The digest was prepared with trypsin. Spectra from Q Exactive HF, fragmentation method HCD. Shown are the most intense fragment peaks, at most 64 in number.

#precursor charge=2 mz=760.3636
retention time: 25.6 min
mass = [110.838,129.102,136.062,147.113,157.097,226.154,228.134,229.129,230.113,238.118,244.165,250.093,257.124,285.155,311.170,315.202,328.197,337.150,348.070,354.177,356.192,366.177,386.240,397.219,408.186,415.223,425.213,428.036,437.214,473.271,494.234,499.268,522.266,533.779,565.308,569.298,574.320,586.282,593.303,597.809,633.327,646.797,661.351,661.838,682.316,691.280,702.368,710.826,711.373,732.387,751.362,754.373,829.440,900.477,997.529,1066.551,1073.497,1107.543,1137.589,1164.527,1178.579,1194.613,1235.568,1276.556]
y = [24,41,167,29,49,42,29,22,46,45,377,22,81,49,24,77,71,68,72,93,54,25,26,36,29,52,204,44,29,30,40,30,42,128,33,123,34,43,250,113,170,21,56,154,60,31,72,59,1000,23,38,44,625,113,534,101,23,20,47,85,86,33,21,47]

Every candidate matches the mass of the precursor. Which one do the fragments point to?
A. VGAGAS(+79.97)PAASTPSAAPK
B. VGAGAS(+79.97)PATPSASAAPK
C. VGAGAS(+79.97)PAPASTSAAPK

C

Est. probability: 0.99
Peak annotations: 147.113 is y1 | 244.165 is y2 | 315.202 is y3 | 386.240 is y4 | 473.271 is y5 | 574.320 is y6 | 661.351 is y7 | 732.387 is y8 | 829.440 is y9 | 415.223 is y9^2 | 900.477 is y10 | 997.529 is y11 | 499.268 is y11^2 | 1164.527 is y12 | 1235.568 is y13 | 646.797 is y14^2 | 682.316 is y15^2 | 710.826 is y16^2 | 157.097 is b2 | 228.134 is b3 | 285.155 is b4 | 356.192 is b5 | 691.280 is b8 | 1276.556 is b15 | 226.154 is y2-H2O | 1066.551 is y12-H3PO4 | 533.779 is y12-H3PO4^2 | 1137.589 is y13-H3PO4 | 569.298 is y13-H3PO4^2 | 1194.613 is y14-H3PO4 | 597.809 is y14-H3PO4^2 | 633.327 is y15-H3PO4^2 | 661.838 is y16-H3PO4^2 | 425.213 is b6-H3PO4 | 522.266 is b7-H3PO4 | 593.303 is b8-H3PO4 | 1107.543 is b14-H3PO4 | 1178.579 is b15-H3PO4 | 129.102 is a2 | 328.197 is a5 | 711.373 is p-H3PO4^2 | 230.113 is internal SAA | 257.124 is internal GAGA